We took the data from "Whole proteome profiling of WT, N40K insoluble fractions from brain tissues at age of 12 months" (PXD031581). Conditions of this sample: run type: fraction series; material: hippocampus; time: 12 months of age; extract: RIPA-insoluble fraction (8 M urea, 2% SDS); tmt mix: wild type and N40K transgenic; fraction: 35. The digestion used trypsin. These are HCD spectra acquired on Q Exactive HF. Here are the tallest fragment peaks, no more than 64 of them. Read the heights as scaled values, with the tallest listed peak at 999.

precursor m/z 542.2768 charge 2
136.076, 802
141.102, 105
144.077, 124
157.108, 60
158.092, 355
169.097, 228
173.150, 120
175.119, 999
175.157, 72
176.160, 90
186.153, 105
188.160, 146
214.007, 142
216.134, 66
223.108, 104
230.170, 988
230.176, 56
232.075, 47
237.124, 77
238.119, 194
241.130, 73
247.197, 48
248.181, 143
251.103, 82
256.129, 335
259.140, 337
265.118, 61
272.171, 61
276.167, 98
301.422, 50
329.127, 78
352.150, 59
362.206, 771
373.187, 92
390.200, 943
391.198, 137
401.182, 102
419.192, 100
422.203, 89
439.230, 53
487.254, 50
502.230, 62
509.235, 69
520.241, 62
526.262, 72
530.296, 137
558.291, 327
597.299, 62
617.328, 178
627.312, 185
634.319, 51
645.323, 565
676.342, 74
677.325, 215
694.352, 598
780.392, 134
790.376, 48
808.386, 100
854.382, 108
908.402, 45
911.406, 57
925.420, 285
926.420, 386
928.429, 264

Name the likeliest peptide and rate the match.
1) [TMT6plex]-C[Carbamidomethyl]PASYTR (high)

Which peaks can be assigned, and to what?
175.119 is y1, 276.167 is y2, 439.230 is y3, 526.262 is y4, 597.299 is y5, 694.352 is y6, 390.200 is b1, 487.254 is b2, 558.291 is b3, 645.323 is b4, 808.386 is b5, 157.108 is y1-H2O, 158.092 is y1-NH3, 259.140 is y2-NH3, 422.203 is y3-NH3, 509.235 is y4-NH3, 676.342 is y6-H2O, 677.325 is y6-NH3, 627.312 is b4-H2O, 790.376 is b5-H2O, 362.206 is a1, 530.296 is a3, 617.328 is a4, 780.392 is a5, 141.102 is int(PA-CO), 169.097 is int(PA), 223.108 is int(SY-CO), 237.124 is int(YT-CO), 238.119 is int(PAS-H2O), 251.103 is int(SY), 256.129 is int(PAS), 265.118 is int(YT), 352.150 is int(SYT), 419.192 is int(PASY), 520.241 is int(PASYT), 136.076 is Imm-Y, 230.170 is intact tag

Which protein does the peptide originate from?
Sorbin and SH3 domain-containing protein 1 (Sorbs1, Q62417), residues 811 to 817 (other genes whose proteins hold it: 1).